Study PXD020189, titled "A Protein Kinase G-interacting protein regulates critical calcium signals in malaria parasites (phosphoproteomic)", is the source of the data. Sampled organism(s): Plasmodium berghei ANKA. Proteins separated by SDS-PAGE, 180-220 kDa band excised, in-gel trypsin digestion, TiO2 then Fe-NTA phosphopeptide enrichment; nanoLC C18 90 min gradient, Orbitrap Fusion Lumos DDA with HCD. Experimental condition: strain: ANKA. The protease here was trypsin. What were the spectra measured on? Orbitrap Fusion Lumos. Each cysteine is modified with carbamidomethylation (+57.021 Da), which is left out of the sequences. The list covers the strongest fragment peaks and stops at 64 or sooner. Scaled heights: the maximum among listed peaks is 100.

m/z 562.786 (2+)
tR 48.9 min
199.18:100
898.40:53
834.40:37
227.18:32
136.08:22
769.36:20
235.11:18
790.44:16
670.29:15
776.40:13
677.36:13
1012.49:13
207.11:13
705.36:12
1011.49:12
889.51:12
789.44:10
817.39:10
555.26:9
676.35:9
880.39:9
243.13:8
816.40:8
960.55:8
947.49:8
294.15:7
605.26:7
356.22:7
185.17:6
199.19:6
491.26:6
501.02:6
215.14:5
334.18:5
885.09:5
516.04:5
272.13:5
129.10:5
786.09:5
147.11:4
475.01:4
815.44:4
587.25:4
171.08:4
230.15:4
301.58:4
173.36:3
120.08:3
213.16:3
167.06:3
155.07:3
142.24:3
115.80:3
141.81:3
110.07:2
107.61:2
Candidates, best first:
1) IIEVDNFM(+15.99)K | near certain
Modifications: oxidation on M8
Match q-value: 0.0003
Organism: Plasmodium berghei
Residues the ladder does not order: N6-F7
Ions assigned:
199.18:100 a2
898.40:53 y7
834.40:37 y7-CH4SO
227.18:32 b2
136.08:22 unknown
769.36:20 y6
235.11:18 unknown
790.44:16 unknown
670.29:15 y5
776.40:13 unknown
677.36:13 unknown
1012.49:13 y8 isotope
207.11:13 unknown
705.36:12 y6-CH4SO
1011.49:12 y8
889.51:12 unknown
789.44:10 unknown
817.39:10 unknown
555.26:9 y4
676.35:9 unknown
880.39:9 y7-H2O
243.13:8 IE internal
816.40:8 unknown
960.55:8 unknown
947.49:8 y8-CH4SO
294.15:7 y2
605.26:7 unknown
356.22:7 b3
185.17:6 unknown
199.19:6 unknown
491.26:6 y4-CH4SO
501.02:6 unknown
215.14:5 IE-CO internal
334.18:5 unknown
885.09:5 unknown
516.04:5 unknown
272.13:5 unknown
129.10:5 y1-H2O
786.09:5 unknown
147.11:4 y1
475.01:4 unknown
815.44:4 unknown
587.25:4 unknown
171.08:4 unknown
230.15:4 y2-CH4SO
301.58:4 unknown
173.36:3 unknown
120.08:3 immonium F
213.16:3 unknown
167.06:3 unknown
155.07:3 unknown
142.24:3 unknown
115.80:3 unknown
141.81:3 unknown
110.07:2 unknown
107.61:2 unknown